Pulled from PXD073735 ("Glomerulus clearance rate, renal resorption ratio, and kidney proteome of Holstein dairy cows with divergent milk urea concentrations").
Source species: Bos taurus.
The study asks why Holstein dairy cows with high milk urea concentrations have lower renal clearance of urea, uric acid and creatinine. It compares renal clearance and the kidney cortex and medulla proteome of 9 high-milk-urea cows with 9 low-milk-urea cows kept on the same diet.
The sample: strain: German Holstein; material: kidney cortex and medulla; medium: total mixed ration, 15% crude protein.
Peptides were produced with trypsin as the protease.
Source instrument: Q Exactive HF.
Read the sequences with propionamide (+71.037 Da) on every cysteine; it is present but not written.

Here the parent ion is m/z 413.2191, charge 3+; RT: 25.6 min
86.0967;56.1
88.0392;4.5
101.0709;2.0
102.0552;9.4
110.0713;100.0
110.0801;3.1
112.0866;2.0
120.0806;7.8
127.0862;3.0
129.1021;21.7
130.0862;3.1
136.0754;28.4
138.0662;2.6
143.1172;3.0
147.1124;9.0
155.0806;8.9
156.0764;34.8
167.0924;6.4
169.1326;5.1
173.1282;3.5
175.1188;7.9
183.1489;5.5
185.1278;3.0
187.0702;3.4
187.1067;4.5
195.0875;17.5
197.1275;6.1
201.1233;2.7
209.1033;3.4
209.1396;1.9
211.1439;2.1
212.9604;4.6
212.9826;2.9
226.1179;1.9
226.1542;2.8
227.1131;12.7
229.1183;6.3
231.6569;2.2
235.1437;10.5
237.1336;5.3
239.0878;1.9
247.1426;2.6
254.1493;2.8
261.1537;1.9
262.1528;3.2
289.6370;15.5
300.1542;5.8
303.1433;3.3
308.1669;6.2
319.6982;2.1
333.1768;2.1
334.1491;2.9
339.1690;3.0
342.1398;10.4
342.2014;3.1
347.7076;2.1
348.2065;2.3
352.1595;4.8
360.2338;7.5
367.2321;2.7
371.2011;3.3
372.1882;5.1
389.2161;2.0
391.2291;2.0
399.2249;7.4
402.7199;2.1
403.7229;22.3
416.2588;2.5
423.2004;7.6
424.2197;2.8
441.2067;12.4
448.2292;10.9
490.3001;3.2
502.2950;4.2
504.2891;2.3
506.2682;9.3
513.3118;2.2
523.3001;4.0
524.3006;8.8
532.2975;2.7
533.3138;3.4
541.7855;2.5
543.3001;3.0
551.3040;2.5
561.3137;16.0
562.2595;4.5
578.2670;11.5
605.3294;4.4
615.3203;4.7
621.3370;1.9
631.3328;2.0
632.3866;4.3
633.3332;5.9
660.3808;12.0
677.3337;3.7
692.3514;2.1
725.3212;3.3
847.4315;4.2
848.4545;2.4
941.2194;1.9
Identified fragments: [(156.08, "y1"), (227.11, "y2"), (342.14, "y3"), (441.21, "y4"), (578.27, "y5"), (289.64, "y5 2+"), (677.33, "y6"), (339.17, "y6 2+"), (847.43, "y8"), (424.22, "y8 2+"), (195.09, "b2"), (448.23, "b5"), (561.31, "b6"), (660.38, "b7"), (399.22, "b8 2+"), (506.27, "b10 2+"), (541.79, "b11 2+"), (138.07, "y1-H2O"), (209.10, "y2-H2O"), (423.20, "y4-H2O"), (543.30, "b6-H2O"), (167.09, "a2"), (533.31, "a6"), (632.39, "a7"), (127.09, "int(GP-CO)"), (155.08, "int(GP)"), (169.13, "int(PV-CO)"), (187.07, "int(DA)"), (197.13, "int(PV)"), (209.14, "int(VH-CO)"), (237.13, "int(VH)"), (254.15, "int(GPV)"), (352.16, "int(HVD)"), (367.23, "int(PVGL)"), (86.10, "Imm-L/I"), (88.04, "Imm-D"), (110.07, "Imm-H")]
Hits:
* HGPVGLVHVDAH (99%)
Theoretical neutral mass: 1236.6364 Da
Intensity explained: 59%
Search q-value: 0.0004
Protein match: Guanidino acid hydrolase, mitochondrial (AGMAT, A0A3Q1N858)
Observed mass: 1236.635 Da